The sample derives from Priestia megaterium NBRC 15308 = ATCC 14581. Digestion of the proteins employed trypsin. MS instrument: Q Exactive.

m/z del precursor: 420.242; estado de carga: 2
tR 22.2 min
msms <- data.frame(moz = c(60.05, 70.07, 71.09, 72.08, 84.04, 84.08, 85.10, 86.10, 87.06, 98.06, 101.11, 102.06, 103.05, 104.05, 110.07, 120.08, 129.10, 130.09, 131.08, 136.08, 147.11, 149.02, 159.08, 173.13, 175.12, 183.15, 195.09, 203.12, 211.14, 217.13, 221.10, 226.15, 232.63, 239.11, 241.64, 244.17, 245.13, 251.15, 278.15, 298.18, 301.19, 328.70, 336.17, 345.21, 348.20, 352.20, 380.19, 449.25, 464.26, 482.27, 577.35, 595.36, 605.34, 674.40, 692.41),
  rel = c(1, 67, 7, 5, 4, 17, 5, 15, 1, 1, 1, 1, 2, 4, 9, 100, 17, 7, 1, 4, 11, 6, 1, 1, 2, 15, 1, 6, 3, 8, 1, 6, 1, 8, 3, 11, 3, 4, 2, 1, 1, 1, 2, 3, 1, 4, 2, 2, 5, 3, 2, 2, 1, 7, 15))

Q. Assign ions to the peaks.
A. 70.07 (immonium P); 84.08 (immonium K-NH3); 86.10 (immonium L/I); 101.11 (immonium K); 110.07 (immonium H); 120.08 (immonium F); 129.10 (y(1)-H2O); 130.09 (y(1)-NH3); 147.11 (y(1)); 183.15 (a(2)); 211.14 (b(2)); 217.13 (FP-CO internal); 221.10 (HT-H2O internal); 226.15 (y(2)-H2O); 239.11 (HT internal); 244.17 (y(2)); 245.13 (FP internal); 336.17 (PHT internal); 348.20 (b(3)); 449.25 (b(4))

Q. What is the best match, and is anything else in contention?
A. LPHTFPK
Conf.: highly likely, 90%
Also possible: none close

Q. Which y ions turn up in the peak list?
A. y1 and y2.

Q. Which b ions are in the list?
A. b2, b3 and b4.

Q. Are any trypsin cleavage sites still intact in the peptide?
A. Missed sites: 0.

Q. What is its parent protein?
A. Beta-glucosidase (ShirakiTB12_17810, A0AAX6BHS6), residues 606 to 612.